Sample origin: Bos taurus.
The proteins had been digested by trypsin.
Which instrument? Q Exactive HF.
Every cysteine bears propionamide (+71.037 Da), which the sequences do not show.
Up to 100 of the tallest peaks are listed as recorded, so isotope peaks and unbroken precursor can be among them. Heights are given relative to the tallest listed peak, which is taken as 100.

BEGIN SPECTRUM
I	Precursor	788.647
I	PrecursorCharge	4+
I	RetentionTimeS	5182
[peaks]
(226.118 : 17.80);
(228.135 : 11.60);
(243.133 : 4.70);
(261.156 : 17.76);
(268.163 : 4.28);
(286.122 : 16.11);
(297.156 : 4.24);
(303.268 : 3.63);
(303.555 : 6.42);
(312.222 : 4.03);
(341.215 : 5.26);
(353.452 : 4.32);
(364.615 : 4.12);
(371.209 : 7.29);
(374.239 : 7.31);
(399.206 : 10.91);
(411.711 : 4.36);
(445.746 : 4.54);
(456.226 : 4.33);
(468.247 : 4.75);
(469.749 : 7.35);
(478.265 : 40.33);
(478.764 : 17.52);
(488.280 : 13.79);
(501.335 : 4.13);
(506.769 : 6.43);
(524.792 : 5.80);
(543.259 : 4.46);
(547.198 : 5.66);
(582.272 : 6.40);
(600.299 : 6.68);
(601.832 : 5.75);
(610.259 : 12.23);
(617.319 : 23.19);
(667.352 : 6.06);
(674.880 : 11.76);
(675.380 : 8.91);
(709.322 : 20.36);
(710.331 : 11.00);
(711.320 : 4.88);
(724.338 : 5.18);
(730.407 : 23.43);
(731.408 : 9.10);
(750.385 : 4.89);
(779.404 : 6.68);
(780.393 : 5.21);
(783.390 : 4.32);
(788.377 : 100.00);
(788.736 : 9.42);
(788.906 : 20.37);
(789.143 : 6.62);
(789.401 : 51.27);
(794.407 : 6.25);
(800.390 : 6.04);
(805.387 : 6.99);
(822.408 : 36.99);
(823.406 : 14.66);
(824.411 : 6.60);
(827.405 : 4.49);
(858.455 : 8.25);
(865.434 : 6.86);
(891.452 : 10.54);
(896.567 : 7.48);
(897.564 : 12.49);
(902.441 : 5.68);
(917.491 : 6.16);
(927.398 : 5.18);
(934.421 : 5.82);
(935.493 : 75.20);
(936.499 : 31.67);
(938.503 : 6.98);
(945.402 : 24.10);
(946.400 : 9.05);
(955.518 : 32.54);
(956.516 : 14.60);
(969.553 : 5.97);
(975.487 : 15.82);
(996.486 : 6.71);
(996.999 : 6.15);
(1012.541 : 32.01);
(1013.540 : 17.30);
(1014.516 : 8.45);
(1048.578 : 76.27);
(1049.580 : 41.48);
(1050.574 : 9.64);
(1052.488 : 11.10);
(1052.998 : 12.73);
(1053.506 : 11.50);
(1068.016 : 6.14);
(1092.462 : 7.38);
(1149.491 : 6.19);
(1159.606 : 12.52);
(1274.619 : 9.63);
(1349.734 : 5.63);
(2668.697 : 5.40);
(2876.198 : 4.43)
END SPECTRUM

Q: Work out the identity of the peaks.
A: internal-PQ = 226.118; internal-NL = 228.135; internal-IE = 243.133; y2 = 261.156; internal-LPG = 268.163; internal-PGM = 286.122; y3 = 374.239; internal-LPGM = 399.206; b9++ = 411.711; internal-PGMLG = 456.226; b10++ = 468.247; y8-NH3++ = 469.749; y8++ = 478.265; y8++ M+1 = 478.764; y4 = 488.280; y9++ = 506.769; b11++ = 524.792; internal-PGMLGS = 543.259; y5-NH3 = 600.299; b13++ = 601.832; b7 = 610.259; y5 = 617.319; b14++ = 667.352; b8 = 709.322; b8 M+1 = 710.331; y6 = 730.407; y6 M+1 = 731.408; b9 = 822.408; b9 M+1 = 823.406; b9 M+2 = 824.411; y7 = 858.455; y26+++ = 917.491; b10 = 935.493; b10 M+1 = 936.499; y8-NH3 = 938.503; y8 = 955.518; y8 M+1 = 956.516; y18++ = 975.487; y9 = 1012.541; y9 M+1 = 1013.540; b11 = 1048.578; b11 M+1 = 1049.580; y20++ = 1052.488; y20++ M+1 = 1052.998; y20++ M+2 = 1053.506; y10 = 1159.606; y11 = 1274.619

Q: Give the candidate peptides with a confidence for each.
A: TGGGEHAVLLLPGMLGSGETDFGPQIENLNK
Certainty: confident

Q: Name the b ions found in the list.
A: b7, b8, b9, b10, b11, b13 and b14.

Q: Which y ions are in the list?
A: y2, y3, y4, y5, y6, y7, y8, y9, y10, y11, y18, y20 and y26.